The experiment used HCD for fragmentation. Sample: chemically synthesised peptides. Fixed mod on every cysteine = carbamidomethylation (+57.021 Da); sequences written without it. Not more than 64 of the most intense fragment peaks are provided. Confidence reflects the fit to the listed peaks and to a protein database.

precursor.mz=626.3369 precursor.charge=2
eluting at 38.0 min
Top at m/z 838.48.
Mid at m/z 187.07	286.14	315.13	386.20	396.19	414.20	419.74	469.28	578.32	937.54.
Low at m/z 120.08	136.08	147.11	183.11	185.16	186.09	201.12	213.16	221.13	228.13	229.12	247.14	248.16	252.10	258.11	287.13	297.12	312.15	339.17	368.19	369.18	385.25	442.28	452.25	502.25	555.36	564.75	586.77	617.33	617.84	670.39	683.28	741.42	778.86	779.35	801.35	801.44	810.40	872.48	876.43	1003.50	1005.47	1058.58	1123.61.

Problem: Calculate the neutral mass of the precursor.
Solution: 1250.659 Da = 2 × (m/z − 1.00728).

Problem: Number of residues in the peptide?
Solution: Length: 13 residues.

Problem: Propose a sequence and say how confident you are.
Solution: GAGEVPADLGPLR
P(correct): 99%

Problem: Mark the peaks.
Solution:
* 186.09 = b3
* 187.07 = GE internal
* 201.12 = EV-CO internal
* 229.12 = EV internal
* 258.11 = AGE internal
* 286.14 = GEV internal
* 287.13 = a4
* 297.12 = b4-H2O
* 315.13 = b4
* 385.25 = y3
* 386.20 = a5
* 396.19 = b5-H2O
* 414.20 = b5
* 419.74 = y8(2+)
* 442.28 = y4
* 469.28 = y9(2+)
* 555.36 = y5
* 617.33 = p-H2O(2+)
* 670.39 = y6
* 741.42 = y7
* 810.40 = b9
* 838.48 = y8
* 937.54 = y9
* 1123.61 = y11